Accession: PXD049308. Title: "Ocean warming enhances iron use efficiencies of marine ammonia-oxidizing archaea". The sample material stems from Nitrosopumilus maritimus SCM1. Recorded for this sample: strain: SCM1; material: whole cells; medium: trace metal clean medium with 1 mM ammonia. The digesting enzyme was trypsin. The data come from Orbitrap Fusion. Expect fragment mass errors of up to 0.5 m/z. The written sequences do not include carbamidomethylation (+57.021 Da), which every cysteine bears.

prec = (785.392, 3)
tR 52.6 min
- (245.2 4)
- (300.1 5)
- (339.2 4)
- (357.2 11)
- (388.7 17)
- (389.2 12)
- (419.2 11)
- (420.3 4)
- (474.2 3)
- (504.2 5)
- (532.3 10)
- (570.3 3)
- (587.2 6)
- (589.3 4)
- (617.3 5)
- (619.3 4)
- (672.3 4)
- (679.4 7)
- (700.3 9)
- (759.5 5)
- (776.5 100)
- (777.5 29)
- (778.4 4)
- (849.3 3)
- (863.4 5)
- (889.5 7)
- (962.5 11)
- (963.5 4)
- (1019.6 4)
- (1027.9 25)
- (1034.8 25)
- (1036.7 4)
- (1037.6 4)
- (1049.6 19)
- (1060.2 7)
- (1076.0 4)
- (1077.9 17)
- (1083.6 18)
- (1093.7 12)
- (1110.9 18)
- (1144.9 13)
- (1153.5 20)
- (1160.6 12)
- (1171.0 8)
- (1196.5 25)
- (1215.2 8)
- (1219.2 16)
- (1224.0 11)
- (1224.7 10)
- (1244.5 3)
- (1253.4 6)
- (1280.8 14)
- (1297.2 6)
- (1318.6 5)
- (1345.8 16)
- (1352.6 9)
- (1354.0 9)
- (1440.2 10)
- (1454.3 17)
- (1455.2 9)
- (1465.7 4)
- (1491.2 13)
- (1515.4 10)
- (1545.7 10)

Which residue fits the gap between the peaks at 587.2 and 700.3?
gap=113.1; residue=leucine or isoleucine (L/I); residue mass=113.1

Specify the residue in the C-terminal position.
K = lysine.

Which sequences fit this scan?
1) LDDDQIYVGPSDFIPFLGNTK - high, 99%

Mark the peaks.
776.5 = y7+ | 777.5 = y7+ M+1 | 388.7 = y7++ | 962.5 = b8+ | 419.2 = y4+ | 532.3 = y5+ | 700.3 = b6+ | 889.5 = y8+ | 679.4 = y6+ | 587.2 = b5+ | 759.5 = y7-NH3+ | 1318.6 = b12+ | 863.4 = b7+ | 963.5 = b8+ M+1 | 1036.7 = y9+ | 1465.7 = b13+ | 420.3 = y4+ M+1 | 570.3 = b5-NH3+

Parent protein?
Myo-inositol-1-phosphate synthase (Nmar_0649, A9A3B6), residues 260 to 280.

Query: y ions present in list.
y4, y5, y6, y7, y8 and y9.